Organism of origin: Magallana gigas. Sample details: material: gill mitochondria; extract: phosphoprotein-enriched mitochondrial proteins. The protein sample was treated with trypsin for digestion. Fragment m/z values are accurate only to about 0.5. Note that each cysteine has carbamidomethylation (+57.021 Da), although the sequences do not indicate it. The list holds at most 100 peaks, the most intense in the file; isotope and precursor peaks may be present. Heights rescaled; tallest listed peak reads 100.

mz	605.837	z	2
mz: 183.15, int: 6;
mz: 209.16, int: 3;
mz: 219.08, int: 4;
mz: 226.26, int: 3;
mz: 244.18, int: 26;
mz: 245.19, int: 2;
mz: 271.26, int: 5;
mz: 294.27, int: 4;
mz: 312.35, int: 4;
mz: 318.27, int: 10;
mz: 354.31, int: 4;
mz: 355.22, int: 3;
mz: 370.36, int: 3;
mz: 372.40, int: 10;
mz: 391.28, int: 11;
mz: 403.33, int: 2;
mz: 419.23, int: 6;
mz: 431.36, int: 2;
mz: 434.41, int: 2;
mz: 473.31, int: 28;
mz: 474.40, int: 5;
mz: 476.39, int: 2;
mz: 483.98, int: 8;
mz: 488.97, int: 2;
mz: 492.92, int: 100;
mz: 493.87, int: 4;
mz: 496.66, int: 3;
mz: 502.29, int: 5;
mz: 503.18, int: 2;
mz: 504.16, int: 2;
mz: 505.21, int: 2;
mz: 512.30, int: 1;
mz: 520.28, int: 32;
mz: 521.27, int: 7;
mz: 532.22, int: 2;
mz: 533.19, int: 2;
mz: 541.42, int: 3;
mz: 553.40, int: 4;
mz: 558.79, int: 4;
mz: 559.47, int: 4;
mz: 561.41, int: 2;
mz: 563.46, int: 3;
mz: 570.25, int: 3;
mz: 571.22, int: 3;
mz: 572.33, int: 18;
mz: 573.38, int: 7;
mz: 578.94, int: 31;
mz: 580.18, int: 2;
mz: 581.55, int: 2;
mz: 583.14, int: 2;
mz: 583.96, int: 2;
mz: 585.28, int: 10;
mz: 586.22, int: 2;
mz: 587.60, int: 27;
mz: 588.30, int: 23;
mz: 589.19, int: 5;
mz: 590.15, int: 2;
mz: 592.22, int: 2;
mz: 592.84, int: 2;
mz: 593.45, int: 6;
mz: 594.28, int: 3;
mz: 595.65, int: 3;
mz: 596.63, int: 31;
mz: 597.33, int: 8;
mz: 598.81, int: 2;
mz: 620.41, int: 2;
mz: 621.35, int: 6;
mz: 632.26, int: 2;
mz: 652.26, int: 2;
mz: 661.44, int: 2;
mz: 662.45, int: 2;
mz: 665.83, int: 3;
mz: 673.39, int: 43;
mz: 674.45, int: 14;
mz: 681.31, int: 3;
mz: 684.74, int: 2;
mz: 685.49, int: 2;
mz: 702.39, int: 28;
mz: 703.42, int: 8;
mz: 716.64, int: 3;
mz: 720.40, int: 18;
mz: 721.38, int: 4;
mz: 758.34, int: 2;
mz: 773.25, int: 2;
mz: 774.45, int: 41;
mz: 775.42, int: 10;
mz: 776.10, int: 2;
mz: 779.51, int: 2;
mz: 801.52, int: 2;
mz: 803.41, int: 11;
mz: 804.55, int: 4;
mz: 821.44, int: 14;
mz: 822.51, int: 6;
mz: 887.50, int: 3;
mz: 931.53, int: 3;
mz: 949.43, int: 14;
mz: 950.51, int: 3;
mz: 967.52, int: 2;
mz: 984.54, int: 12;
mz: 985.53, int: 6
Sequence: EPPITTVTQPK, confident
Elemental formula: C54H91N13O18
Calculated mass: 1209.6605 Da
Intensity explained: 59%
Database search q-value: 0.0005
Neutral mass: 1209.659 Da
Residues the ladder does not order: E1-P2, P10-K11
Peak labels:
y_2: 244.18
y_3: 372.40
y_4: 473.31
y_5: 572.33
y_6: 673.39
y_7: 774.45
y_8: 887.50
y_9: 984.54
y_9++: 492.92
y_2-H2O: 226.26
y_3-H2O: 354.31
y_9-H2O++: 483.98
b_2-H2O: 209.16
b_4-H2O: 419.23
b_5-H2O: 520.28
b_6-H2O: 621.35
b_7-H2O: 720.40
b_8-H2O: 821.44
b_9-H2O: 949.43
precursor-H2O++: 596.63
y_4 isotope: 474.40
b_5-H2O isotope: 521.27
y_5 isotope: 573.38
y_6 isotope: 674.45
b_7-H2O isotope: 721.38
y_7 isotope: 775.42
b_8-H2O isotope: 822.51
y_9 isotope: 985.53